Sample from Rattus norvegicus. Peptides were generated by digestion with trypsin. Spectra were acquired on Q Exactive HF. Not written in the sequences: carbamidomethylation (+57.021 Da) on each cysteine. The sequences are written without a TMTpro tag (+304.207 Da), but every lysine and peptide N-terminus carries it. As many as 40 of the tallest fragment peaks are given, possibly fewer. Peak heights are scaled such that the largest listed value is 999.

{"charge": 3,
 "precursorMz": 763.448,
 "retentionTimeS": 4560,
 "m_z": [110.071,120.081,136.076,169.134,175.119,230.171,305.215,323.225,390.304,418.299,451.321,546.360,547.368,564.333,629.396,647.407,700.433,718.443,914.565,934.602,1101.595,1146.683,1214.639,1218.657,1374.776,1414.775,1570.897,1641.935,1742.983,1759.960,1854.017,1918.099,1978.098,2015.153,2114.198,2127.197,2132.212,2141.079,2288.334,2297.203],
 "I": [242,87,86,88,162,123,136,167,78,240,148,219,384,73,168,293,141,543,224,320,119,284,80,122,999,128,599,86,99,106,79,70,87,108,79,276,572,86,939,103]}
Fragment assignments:
| m/z | ion |
|---|---|
| 175.119 | y1 +R |
| 934.602 | y5 |
| 1146.683 | y7 +PD |
| 1374.776 | y9 +PM |
| 1570.897 | y11 +PV |
| 1641.935 | y12 +A |
| 1742.983 | y13 +T |
| 418.299 | b1 +L |
| 546.360 | b2 +Q |
| 647.407 | b3 +T |
| 718.443 | b4 +A |
| 914.565 | b6 +PV |
| 2015.153 | b13 |
| 1854.017 | y14-NH3 |
| 629.396 | b3-H2O |
| 700.433 | b4-H2O |
| 390.304 | a1 |
| 2288.334 | precursor |
| 305.215 | tag ion |
Leading candidate: LQTAPVPMPDLKN[Deamidated]VR (0.85)
PTMs: deamidation on N13; Elemental formula: C90[13C]14H176N22[15N]4O28S; Monoisotopic mass: 2287.3219 Da; Intensity explained: 64%; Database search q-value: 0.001; Observed mass: 2287.322 Da